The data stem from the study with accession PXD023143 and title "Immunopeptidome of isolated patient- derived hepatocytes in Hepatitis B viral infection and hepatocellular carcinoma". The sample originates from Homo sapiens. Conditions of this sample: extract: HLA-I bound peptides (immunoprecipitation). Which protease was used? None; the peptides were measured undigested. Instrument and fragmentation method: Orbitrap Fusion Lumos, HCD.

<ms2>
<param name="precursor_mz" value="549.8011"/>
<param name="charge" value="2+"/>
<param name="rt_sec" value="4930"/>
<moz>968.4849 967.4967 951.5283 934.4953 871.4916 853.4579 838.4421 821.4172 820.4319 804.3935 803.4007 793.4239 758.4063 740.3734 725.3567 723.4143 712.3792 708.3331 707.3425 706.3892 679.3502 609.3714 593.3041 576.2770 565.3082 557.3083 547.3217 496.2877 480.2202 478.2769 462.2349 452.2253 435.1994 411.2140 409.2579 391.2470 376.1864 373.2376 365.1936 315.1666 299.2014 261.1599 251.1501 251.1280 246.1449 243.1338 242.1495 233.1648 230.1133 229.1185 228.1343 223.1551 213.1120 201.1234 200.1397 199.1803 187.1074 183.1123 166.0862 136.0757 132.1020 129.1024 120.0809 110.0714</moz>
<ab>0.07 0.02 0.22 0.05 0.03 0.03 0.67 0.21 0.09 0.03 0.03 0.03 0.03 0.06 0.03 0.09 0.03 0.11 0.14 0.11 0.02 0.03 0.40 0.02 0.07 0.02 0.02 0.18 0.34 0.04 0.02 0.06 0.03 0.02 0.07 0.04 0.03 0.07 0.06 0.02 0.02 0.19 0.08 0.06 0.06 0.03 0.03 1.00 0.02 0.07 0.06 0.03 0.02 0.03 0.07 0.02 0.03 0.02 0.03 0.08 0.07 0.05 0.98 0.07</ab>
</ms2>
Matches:
1) FLDNLHINL | 0.99
Molecular formula: C51H79N13O14 | Calculated monoisotopic mass: 1097.5869 Da | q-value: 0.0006 | Protein match: UDP-glucose:glycoprotein glucosyltransferase 2 (UGGT2, Q9NYU1) | Position in protein: 97-105 | Species: Homo sapiens
Fragment assignments: y1 = 132.1020, y2 = 246.1449, y4 = 496.2877, y5 = 609.3714, y6 = 723.4143, y7 = 838.4421, y8 = 951.5283, b2 = 261.1599, b3 = 376.1864, b6 = 740.3734, b7 = 853.4579, b8 = 967.4967, y2-H2O = 228.1343, y2-NH3 = 229.1185, y4-H2O = 478.2769, y6-NH3 = 706.3892, y7-H2O = 820.4319, y7-NH3 = 821.4172, y7-NH3 2+ = 411.2140, y8-NH3 = 934.4953, a2 = 233.1648, a6 = 712.3792, int LH-CO = 223.1551, int LH = 251.1501, int NLH = 365.1936, int DNLH = 480.2202, Imm-H = 110.0714, Imm-F = 120.0809